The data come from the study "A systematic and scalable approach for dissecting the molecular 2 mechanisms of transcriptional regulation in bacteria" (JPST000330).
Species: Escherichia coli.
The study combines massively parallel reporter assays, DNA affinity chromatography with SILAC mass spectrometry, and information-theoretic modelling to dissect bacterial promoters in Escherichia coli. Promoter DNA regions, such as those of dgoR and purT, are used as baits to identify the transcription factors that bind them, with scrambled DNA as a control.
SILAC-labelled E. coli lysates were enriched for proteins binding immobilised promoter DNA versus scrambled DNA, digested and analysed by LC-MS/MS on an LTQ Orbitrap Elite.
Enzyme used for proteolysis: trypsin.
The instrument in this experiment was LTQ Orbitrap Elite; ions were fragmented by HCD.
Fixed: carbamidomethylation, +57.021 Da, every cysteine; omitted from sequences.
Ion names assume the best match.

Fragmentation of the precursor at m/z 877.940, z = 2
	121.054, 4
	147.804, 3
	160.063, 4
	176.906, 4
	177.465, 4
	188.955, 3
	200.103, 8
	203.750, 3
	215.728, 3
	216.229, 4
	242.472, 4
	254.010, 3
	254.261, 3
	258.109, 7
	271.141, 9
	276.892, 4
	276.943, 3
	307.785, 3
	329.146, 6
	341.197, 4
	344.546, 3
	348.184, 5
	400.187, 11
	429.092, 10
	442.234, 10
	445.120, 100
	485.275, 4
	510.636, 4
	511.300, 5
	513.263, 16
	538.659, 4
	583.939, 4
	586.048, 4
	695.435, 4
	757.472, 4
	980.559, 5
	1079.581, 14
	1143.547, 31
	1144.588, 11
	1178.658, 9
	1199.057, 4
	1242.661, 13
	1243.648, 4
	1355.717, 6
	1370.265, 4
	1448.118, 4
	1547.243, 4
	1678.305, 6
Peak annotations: 1143.55 is y(10)+; 513.26 is b(6)+; 400.19 is b(5)+; 271.14 is b(4)+; 200.10 is b(3)+; 258.11 is internal-GAE; 329.15 is internal-AGAE; 1355.72 is y(12)+; 511.30 is y(4)+; 485.28 is a(6)+
Assignment: AAGAELVGM(ox)EDLADQIK(+8)
Assignment confidence: moderate
Precursor neutral mass: 1753.865 Da